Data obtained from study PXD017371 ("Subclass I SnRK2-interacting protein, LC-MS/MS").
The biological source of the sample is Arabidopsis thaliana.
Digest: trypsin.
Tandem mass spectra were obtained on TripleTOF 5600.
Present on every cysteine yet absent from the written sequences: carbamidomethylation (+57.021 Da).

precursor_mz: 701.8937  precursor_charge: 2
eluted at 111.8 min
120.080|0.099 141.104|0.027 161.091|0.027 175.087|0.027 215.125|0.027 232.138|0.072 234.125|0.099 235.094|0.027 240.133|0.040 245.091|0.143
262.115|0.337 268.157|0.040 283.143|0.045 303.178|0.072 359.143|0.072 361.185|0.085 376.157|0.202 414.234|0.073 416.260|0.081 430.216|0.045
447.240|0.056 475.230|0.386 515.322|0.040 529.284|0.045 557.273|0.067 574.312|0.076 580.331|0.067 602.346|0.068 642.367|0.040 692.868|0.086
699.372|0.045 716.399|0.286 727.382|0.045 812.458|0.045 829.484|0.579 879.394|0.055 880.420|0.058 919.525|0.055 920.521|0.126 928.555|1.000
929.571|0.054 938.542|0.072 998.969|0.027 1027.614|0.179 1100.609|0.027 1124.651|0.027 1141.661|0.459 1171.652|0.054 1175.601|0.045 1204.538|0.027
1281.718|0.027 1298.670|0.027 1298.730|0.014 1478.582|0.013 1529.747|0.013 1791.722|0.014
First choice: NFNVVLNSVIAGR
Confidence in the match: almost certain
Could also be: none in contention
PTMs: none; Calculated mass: 1401.7728 Da; Share of listed intensity explained: 76%; Bond coverage: 10 of 12; Neutral mass: 1401.773 Da
Ion assignments:
- y9, 928.56
- y8, 829.48
- y11, 1141.66
- b4, 475.23
- b2, 262.12
- y7, 716.40
- b3, 376.16
- y10, 1027.61
- b2-17, 245.09
- a2, 234.13
- imm. F, 120.08
- int. FNV, 361.19
- y4, 416.26
- int. VLNS, 414.23
- y2, 232.14
- y3, 303.18
- y6, 602.35
- b5-17, 557.27
- b11, 1171.65
- y7-17, 699.37
- y8-17, 812.46
- y5, 515.32
- b10, 1100.61
- y11-17, 1124.65